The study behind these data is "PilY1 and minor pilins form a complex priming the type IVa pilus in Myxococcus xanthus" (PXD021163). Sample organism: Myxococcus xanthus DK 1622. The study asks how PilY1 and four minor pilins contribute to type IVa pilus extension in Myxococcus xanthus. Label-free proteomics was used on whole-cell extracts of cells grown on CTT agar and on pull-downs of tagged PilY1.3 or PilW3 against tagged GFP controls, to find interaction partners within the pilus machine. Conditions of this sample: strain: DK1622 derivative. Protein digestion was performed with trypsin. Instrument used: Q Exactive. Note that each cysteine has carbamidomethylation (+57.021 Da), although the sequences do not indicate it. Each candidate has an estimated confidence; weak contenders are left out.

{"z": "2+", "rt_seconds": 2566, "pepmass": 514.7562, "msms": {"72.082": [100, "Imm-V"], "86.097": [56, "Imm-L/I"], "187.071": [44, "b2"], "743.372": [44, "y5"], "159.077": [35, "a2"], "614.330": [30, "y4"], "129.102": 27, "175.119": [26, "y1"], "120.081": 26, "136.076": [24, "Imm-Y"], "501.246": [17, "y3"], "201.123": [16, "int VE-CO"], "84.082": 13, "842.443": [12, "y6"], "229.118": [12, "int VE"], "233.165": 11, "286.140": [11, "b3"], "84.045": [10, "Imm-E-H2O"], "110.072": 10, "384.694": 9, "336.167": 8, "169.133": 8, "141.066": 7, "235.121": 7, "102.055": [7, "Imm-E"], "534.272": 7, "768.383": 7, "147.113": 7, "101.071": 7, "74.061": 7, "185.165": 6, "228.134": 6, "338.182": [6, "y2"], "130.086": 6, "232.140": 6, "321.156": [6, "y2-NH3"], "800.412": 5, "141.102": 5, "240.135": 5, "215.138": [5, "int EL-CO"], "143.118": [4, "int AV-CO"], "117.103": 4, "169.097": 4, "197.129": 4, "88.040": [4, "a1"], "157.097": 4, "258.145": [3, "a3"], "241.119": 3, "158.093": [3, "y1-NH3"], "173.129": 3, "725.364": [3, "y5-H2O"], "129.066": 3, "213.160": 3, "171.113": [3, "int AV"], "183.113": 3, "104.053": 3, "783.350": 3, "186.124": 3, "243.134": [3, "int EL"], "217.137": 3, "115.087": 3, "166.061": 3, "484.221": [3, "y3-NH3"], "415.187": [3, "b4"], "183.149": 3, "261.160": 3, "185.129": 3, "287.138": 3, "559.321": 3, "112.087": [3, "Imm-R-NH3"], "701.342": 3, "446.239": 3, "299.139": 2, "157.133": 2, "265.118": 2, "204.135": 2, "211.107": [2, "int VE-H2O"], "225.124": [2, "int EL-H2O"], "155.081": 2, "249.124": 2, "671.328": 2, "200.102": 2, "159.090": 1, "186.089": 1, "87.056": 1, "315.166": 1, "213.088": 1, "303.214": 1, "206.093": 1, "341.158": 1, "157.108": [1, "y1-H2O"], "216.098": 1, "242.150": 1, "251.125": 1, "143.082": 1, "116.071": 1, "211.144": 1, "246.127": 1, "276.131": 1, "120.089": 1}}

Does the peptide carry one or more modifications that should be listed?
No, there is none to report.

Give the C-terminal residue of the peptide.
Arginine (R)

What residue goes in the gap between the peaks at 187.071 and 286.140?
Here the gap is 99.069, a match for valine (V) with its residue mass of 99.068.

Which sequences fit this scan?
* DAVELYYR - very high, 99%

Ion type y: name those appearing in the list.
y1, y2, y3, y4, y5 and y6.

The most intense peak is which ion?
m/z 72.082 is Imm-V: the immonium ion of valine.

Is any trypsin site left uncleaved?
Zero missed sites.

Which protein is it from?
Adventurous gliding motility protein AgmK (agmK, Q1D2V1), residues 2955 to 2962.